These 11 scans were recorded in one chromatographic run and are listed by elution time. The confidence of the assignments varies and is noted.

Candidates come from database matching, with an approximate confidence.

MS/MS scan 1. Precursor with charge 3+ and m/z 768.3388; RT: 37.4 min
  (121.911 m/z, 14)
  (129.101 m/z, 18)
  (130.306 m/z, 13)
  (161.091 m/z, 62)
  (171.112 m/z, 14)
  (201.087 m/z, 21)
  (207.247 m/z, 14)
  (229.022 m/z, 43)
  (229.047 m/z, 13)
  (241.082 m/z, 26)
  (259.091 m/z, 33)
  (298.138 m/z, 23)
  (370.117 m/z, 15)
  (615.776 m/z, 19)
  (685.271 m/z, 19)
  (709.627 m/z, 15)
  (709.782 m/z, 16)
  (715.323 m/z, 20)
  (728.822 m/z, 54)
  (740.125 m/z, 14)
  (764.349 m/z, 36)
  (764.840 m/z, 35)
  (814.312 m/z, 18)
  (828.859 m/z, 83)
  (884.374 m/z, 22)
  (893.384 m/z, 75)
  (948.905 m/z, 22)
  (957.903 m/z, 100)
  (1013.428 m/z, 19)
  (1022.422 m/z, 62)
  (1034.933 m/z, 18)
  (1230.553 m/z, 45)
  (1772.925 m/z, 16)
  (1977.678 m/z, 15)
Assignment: KE[+57.0215]AAEEKEEEPEAEEEEVAA, 0.15 / KEAAE[+57.0215]EKEEEPEAEEEEVAA, 0.10 / KEAAEE[+57.0215]KEEEPEAEEEEVAA, 0.10
The doubt is over which residue is modified.
Peak labels for the leading candidate: y2 161.091 | b6 715.323 | b10 1230.553 | b10++ 615.776 | b12++ 728.822 | b14++ 828.859 | b15++ 893.384 | b16++ 957.903 | b17++ 1022.422 | b2-NH3 298.138 | b15-H2O++ 884.374 | b16-H2O++ 948.905 | b17-H2O++ 1013.428 | VA internal 171.112 | AE internal 201.087 | EE-H2O internal 241.082 | EE internal 259.091

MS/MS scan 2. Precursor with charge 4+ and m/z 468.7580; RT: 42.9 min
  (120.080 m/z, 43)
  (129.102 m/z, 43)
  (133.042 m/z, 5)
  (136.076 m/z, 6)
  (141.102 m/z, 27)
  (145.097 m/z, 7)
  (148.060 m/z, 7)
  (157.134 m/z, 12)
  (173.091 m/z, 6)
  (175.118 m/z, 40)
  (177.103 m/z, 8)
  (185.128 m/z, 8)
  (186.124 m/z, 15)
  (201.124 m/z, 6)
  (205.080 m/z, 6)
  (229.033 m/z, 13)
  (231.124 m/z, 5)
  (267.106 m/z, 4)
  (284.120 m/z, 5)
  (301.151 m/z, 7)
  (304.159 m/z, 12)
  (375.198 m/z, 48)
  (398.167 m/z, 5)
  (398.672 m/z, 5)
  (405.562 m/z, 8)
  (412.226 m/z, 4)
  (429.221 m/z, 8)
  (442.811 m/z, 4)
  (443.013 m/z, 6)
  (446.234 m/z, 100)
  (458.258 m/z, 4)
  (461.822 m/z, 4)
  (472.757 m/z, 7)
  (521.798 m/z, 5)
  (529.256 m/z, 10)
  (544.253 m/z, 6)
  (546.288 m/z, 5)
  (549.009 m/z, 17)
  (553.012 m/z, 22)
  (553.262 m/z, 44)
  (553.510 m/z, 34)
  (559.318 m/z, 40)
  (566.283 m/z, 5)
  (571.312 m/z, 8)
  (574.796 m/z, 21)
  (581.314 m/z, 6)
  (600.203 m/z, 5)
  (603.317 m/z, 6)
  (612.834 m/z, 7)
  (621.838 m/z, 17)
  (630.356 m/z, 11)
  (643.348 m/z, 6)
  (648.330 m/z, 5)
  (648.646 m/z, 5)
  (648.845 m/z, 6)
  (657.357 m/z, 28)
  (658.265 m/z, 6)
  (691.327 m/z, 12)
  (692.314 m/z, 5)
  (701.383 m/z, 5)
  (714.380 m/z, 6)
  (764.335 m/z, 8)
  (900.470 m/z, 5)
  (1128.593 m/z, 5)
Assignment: [+57.0215]-KDIDGKKDITAALAAER, 0.30 / KD[+57.0215]IDGKKDITAALAAER, 0.25 / K[+57.0215]DIDGKKDITAALAAER, 0.15
The doubt is over which residue is modified.
Peak labels for the leading candidate: y1 175.118 | y2 304.159 | y3 375.198 | y4 446.234 | y5 559.318 | y6 630.356 | y7 701.383 | y9++ 458.258 | b1 186.124 | b2 301.151 | b4 529.256 | b6 714.380 | b11++ 621.838 | b12++ 657.357 | y11-NH3++ 571.312 | b2-NH3 284.120 | b11-H2O++ 612.834 | b12-NH3++ 648.845 | TA-CO internal 145.097 | AL-CO internal 157.134 | TA internal 173.091 | AL internal 185.128

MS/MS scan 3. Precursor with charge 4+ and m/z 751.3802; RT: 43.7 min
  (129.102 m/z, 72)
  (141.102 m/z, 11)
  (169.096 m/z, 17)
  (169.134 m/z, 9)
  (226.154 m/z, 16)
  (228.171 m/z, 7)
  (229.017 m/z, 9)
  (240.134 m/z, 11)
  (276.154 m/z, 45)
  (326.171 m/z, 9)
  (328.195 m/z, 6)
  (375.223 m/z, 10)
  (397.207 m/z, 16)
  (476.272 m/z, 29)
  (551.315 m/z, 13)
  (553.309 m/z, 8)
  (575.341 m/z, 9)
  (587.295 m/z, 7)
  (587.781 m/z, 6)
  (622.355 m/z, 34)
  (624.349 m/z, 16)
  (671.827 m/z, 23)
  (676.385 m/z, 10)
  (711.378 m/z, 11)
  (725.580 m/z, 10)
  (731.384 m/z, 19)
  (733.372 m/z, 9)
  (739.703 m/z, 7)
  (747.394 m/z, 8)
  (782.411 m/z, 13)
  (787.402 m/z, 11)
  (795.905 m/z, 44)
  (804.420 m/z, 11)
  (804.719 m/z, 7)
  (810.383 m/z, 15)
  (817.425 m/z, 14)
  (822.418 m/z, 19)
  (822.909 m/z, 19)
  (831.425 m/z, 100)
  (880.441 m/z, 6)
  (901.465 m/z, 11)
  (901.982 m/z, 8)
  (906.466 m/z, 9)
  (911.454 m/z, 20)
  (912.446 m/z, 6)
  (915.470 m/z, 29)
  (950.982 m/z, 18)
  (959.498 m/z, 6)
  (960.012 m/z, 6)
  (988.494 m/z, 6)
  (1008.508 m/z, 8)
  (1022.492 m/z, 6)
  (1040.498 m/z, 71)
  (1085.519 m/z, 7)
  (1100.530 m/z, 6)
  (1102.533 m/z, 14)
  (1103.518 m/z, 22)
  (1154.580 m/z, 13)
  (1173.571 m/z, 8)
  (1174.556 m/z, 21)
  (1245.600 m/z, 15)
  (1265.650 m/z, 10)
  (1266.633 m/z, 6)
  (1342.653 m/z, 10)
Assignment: KAQGPAASAEEPKPVEAPAANSD[-18.0106]QTVTVKE, 0.85
Molecular formula: C128H208N36O47; Source protein: Brain acid soluble protein 1 (BASP1, P80723)
Peak labels: y2 276.154 | y3 375.223 | y4 476.272 | y5 575.341 | y6 676.385 | y8 901.465 | y9 988.494 | y10 1102.533 | y11 1173.571 | y11++ 587.295 | b3 328.195 | b6 553.309 | b7 624.349 | b8 711.378 | b9 782.411 | b10 911.454 | b11 1040.498 | b13 1265.650 | b15++ 731.384 | b16++ 795.905 | b17++ 831.425 | b19++ 915.470 | b20++ 950.982 | y10-NH3 1085.519 | b11-H2O 1022.492 | b16-NH3++ 787.402 | b17-H2O++ 822.418 | b17-NH3++ 822.909 | b19-H2O++ 906.466 | PA-CO internal 141.102 | PA internal 169.096 | PK internal 226.154 | VK internal 228.171 | PAA internal 240.134 | PVE internal 326.171 | PVEA internal 397.207 | PKPVE internal 551.315 | PKPVEA internal 622.355

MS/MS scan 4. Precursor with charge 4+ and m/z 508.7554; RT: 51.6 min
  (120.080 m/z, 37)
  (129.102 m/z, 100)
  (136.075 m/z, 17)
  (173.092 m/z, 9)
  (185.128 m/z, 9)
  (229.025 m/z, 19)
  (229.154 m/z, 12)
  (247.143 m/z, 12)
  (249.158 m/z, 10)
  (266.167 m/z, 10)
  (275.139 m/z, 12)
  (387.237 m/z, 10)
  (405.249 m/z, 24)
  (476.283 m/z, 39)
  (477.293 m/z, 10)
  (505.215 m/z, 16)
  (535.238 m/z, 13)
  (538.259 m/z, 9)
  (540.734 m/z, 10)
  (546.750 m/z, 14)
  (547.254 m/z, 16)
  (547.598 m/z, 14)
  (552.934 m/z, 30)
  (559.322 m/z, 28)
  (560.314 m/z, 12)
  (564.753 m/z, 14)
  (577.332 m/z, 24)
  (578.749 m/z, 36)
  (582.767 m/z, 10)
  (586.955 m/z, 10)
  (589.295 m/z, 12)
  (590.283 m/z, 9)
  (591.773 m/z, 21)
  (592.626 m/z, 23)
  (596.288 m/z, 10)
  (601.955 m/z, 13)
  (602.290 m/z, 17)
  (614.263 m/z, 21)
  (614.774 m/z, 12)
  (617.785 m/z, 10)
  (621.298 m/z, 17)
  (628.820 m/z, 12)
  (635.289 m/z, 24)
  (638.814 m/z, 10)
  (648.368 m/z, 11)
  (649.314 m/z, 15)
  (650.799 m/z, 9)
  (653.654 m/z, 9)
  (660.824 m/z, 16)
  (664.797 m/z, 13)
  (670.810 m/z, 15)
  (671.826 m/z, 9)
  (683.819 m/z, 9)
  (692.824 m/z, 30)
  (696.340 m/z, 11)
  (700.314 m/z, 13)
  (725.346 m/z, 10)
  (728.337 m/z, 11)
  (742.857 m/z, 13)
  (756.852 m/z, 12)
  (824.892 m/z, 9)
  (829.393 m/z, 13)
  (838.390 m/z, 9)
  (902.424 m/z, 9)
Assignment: KYLATASTM[+15.9949]DHARHGFLP, 0.90
Molecular formula: C90H138N26O26S; Source protein: Myelin basic protein (MBP, P02686)
Peak labels: y2 229.154 | y11++ 649.314 | y12++ 692.824 | y13++ 728.337 | b3 405.249 | b4 476.283 | b5 577.332 | b6 648.368 | b15+++ 552.934 | b16++ 902.424 | b16+++ 601.955 | y12-CH4SO++ 660.824 | y12-H2O++ 683.819 | y13-CH4SO++ 696.340 | b2-NH3 275.139 | b3-H2O 387.237 | b5-H2O 559.322 | b5-NH3 560.314 | immonium F 120.080 | immonium Y 136.075 | b16+++ isotope 602.290

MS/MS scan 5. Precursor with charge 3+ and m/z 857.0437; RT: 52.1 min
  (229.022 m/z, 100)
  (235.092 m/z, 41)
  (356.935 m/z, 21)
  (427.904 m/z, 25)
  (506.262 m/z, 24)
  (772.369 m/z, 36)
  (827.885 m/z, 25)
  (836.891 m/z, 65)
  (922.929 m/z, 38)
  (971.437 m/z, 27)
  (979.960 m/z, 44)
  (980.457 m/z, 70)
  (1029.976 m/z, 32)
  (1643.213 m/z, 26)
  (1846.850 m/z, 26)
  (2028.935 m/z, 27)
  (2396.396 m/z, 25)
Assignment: KGLSGERAVEEEEEETANVEM[+15.9949]SE isolated at M+1, 0.45 / KGLSGERAVEEEEEETAN[+0.9840]VEM[+15.9949]SE, 0.15
Deamidation and a 13C precursor both add about 1 Da.
Peak labels for the leading candidate: y2 235.092 | b14++ 772.369 | b15++ 836.891 | b17++ 922.929 | b18++ 979.960 | b15-H2O++ 827.885 | b18-NH3++ 971.437 | b18++ isotope 980.457

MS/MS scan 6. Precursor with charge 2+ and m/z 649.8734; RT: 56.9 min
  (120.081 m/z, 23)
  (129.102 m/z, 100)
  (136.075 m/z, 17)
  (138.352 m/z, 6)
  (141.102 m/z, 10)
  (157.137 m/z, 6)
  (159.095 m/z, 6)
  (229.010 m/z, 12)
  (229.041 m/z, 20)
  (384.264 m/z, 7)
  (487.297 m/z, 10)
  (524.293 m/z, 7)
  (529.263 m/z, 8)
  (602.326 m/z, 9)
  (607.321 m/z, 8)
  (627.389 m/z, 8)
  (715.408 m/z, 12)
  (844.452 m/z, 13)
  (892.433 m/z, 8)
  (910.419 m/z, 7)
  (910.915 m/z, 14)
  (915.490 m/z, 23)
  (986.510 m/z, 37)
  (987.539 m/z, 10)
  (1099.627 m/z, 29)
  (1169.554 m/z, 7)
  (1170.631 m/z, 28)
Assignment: KALAAELN[+0.9840]QLRA, 0.95
Molecular formula: C56H99N17O18; Source protein: Glial fibrillary acidic protein (GFAP, P14136)
Peak labels: y4 487.297 | y5 602.326 | y6 715.408 | y7 844.452 | y8 915.490 | y9 986.510 | y10 1099.627 | y11 1170.631 | b4 384.264

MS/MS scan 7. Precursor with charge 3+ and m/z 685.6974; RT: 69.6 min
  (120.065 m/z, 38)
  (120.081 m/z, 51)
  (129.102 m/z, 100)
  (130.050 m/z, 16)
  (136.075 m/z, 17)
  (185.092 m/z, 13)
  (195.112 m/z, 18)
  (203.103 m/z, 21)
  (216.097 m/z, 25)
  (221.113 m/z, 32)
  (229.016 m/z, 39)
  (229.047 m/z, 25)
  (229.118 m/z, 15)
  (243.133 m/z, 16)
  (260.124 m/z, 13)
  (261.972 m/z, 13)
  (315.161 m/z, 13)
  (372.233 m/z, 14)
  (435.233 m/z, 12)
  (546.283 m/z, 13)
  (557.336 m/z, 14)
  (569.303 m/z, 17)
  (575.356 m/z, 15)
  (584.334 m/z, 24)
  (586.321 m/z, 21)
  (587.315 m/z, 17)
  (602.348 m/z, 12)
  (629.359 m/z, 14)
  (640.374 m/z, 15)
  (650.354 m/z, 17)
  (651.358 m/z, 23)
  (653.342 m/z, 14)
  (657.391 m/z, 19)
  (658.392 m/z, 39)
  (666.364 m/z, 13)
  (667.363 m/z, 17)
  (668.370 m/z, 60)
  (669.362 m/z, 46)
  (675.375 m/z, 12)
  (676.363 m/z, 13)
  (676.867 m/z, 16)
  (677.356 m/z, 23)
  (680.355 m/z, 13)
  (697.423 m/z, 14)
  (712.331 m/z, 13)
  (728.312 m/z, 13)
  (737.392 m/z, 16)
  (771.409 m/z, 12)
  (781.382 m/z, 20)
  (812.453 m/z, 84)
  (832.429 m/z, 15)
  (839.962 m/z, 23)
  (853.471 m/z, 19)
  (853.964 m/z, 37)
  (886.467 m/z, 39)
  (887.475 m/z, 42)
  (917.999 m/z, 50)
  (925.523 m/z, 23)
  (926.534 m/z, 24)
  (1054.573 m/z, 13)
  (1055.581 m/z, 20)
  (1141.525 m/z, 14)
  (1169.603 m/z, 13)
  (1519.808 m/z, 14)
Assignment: KGVEGLIDIEN[+0.9840]PNRVAQTT, 0.85
Molecular formula: C87H147N25O32; Source protein: 28 kDa heat- and acid-stable phosphoprotein (PDAP1, Q13442)
Peak labels: y1 120.065 | y2 221.113 | y6 675.375 | y8 886.467 | b6 584.334 | b7 697.423 | b8 812.453 | b9 925.523 | b10 1054.573 | b11 1169.603 | b16++ 853.964 | b17++ 917.999 | y2-H2O 203.103 | y7-H2O 771.409 | y8-NH3++ 435.233 | PNRVAQ internal 666.364 | y8 isotope 887.475 | b9 isotope 926.534

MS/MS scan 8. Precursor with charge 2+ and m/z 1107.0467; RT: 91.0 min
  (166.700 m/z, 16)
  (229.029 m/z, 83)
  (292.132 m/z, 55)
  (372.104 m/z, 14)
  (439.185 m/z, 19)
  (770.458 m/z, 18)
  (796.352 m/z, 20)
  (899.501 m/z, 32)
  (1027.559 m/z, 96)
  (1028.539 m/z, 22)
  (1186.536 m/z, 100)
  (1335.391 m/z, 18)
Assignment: KQIWTLEQPPDEAGSAAVC[+57.0215]L, 0.60
Peak labels: y2 292.132 | y12 1186.536 | b6 770.458 | b7 899.501 | b8 1027.559 | PPDE internal 439.185

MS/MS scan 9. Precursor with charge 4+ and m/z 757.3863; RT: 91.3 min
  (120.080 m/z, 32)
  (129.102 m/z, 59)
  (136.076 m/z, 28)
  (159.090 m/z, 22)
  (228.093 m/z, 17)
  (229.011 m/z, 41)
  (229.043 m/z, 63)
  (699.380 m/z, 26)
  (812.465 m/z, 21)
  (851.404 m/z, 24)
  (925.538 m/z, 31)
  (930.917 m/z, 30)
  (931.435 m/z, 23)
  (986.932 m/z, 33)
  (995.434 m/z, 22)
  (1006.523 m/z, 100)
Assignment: KLVD[+57.0215]WIILQC[+57.0215]AEDIEHPPPGRAHFQ, 0.35
Peak labels: y9 1006.523 | y16++ 930.917 | b5 699.380 | b6 812.465 | b7 925.538 | immonium F 120.080 | immonium W 159.090

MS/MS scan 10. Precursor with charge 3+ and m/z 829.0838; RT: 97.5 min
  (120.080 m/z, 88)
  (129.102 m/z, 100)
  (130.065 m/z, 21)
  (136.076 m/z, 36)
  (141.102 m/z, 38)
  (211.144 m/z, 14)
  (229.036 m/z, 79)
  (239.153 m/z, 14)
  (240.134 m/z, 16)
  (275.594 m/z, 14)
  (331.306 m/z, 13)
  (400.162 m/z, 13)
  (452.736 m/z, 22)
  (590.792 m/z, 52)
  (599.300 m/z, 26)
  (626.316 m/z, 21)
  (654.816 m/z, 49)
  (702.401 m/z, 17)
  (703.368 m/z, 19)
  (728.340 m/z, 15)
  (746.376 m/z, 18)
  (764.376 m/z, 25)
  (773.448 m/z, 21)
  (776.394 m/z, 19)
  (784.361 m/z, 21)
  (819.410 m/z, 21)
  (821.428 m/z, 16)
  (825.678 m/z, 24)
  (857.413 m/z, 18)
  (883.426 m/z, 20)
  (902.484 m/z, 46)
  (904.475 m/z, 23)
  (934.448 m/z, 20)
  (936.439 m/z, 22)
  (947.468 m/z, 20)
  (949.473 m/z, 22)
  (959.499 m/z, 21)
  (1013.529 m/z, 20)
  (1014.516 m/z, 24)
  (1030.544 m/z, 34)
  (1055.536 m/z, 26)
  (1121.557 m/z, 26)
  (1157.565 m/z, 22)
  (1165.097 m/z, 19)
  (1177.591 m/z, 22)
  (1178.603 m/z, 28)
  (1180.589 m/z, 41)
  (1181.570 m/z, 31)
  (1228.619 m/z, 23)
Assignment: [+57.0215]-KSC[+57.0215]RTITFEQFQEALEELAK, 0.25
Peak labels: y6 702.401 | y7 773.448 | y8 902.484 | y9 1030.544 | y10 1177.591 | b7 904.475 | b7++ 452.736 | b9 1180.589 | b9++ 590.792 | b10++ 654.816 | y1-H2O 129.102 | y9-NH3 1013.529 | b14-H2O++ 883.426 | immonium F 120.080 | y10 isotope 1178.603

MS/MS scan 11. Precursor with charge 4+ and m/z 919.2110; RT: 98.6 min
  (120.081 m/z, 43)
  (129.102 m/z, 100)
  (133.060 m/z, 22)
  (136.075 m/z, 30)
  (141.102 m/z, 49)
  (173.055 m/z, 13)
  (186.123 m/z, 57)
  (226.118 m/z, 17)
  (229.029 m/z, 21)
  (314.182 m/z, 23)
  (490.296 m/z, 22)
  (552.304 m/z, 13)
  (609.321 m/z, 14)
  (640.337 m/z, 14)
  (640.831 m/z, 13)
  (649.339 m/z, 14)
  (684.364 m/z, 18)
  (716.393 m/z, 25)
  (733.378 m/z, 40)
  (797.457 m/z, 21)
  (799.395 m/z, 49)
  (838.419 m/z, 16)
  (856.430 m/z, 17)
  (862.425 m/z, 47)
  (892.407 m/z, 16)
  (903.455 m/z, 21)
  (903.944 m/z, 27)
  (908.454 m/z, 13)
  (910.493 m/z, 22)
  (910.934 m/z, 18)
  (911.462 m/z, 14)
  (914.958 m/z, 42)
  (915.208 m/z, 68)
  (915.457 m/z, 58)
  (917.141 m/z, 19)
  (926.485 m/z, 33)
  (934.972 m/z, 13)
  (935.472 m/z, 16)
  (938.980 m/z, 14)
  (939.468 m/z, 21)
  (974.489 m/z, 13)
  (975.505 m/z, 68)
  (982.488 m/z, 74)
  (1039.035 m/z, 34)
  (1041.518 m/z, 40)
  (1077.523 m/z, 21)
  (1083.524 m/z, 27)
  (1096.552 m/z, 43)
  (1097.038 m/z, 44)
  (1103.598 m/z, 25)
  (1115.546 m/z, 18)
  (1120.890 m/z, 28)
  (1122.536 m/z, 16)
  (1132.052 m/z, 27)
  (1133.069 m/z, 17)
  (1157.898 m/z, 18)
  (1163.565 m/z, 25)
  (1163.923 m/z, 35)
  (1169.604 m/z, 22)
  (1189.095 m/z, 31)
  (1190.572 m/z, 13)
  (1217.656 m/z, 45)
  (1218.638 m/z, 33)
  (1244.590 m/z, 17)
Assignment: [+57.0215]-KQLQELEDKQNADISAMQDTINKLENELRTT, 0.40 / K[+57.0215]QLQELEDKQNADISAMQDTINKLENELRTT, 0.40
The doubt is over which residue is modified.
Peak labels for the leading candidate: y4 490.296 | y6 733.378 | y7 862.425 | y8 975.505 | y9 1103.598 | y9++ 552.304 | y10 1217.656 | y10++ 609.321 | y12++ 716.393 | y15++ 903.455 | y16++ 938.980 | y17++ 982.488 | y18++ 1039.035 | y19++ 1096.552 | y20++ 1132.052 | y21++ 1189.095 | y29+++ 1120.890 | y30+++ 1163.565 | b1 186.123 | b2 314.182 | b5 684.364 | b6 797.457 | b7 926.485 | b8 1041.518 | b9 1169.604 | b10++ 649.339 | b13++ 799.395 | b16++ 934.972 | y22-NH3++ 1244.590 | b10-H2O++ 640.337 | b10-NH3++ 640.831 | parent-NH3++++ 914.958 | parent-NH3++++ isotope 915.208 | parent-NH3++++ 2nd isotope 915.457 | b16++ isotope 935.472

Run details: Species of origin: Homo sapiens. Sarkosyl-insoluble pellets from frontal cortex of Alzheimer's disease brains were analysed by quantitative proteomics to measure amyloid-beta and tau peptides and their modifications. All runs are from AD brains; there is no control group. Experimental condition: material: frontal cortex; clinical group: Alzheimer's disease. The proteins had been digested by Lys-N. Fragmentation: HCD; instrument: Orbitrap Eclipse.